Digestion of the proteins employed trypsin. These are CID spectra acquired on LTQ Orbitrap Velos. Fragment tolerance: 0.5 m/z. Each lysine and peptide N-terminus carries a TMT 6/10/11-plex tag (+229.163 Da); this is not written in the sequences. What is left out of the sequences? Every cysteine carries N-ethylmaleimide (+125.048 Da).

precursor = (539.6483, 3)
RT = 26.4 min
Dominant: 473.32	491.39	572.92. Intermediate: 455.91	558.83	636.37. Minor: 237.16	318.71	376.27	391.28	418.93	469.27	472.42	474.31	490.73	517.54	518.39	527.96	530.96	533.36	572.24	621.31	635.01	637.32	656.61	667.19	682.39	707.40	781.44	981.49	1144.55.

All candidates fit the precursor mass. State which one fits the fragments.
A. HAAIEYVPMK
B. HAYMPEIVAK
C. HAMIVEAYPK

C fits best.

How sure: 99%
Fragment annotation: 237.16 = y2++; 318.71 = y3++; 376.27 = y1; 391.28 = b5++; 455.91 = b6++; 473.32 = y2; 474.31 = y2 iso1; 491.39 = b7++; 572.92 = b8++; 636.37 = y3; 637.32 = y3 iso1; 682.39 = b4; 707.40 = y4; 781.44 = b5; 981.49 = b7; 1144.55 = b8